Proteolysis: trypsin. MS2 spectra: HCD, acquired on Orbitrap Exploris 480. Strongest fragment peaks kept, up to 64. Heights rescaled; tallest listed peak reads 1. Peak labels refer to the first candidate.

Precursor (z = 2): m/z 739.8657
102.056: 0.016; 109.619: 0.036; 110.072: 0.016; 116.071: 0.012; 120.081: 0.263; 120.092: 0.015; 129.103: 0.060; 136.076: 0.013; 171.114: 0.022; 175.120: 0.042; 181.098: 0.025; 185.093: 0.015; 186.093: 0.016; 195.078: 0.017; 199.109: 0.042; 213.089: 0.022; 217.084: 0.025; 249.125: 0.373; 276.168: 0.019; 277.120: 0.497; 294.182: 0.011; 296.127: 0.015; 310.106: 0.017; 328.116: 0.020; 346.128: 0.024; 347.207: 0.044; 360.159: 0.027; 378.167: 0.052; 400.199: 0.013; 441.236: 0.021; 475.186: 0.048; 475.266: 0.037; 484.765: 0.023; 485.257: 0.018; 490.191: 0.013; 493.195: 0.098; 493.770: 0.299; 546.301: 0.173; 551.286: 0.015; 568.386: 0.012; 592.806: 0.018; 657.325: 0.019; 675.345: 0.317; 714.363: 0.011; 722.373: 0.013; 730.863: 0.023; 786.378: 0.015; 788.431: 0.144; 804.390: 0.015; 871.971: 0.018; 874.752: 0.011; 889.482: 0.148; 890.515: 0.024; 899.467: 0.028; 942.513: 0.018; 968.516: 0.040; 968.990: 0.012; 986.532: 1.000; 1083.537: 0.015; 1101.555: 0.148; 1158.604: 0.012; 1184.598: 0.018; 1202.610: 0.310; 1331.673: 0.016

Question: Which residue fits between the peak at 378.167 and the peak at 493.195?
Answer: Taking the difference yields 115.028, in agreement with aspartate (D), residue mass 115.027.

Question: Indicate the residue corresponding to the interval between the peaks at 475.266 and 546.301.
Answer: gap=71.035; residue=alanine (A); residue mass=71.037

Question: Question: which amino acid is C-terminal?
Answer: R (arginine).

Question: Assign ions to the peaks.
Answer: immonium E = 102.056, immonium F = 120.081, internal-PT-CO = 171.114, y1+ = 175.120, internal-PT-H2O = 181.098, internal-DP-CO = 185.093, internal-PT = 199.109, internal-DP = 213.089, internal-TD = 217.084, a2+ = 249.125, y2+ = 276.168, b2+ = 277.120, internal-ETD-H2O = 328.116, internal-ETD = 346.128, y3+ = 347.207, b3-H2O+ = 360.159, b3+ = 378.167, internal-PTIE = 441.236, b4-H2O+ = 475.186, y4+ = 475.266, y9-H2O++ = 484.765, y9-NH3++ = 485.257, b4+ = 493.195, y9++ = 493.770, y5+ = 546.301, y10++ = 551.286, y11-H2O++ = 592.806, y6-H2O+ = 657.325, y6+ = 675.345, parent-H2O++ = 730.863, b7-H2O+ = 786.378, y7+ = 788.431, b7+ = 804.390, y8+ = 889.482, y9-H2O+ = 968.516, y9+ = 986.532, y10-H2O+ = 1083.537, y10+ = 1101.555, y11-H2O+ = 1184.598, y11+ = 1202.610

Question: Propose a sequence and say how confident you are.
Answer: FETDPTIEAQATR
Chance of being right: 0.99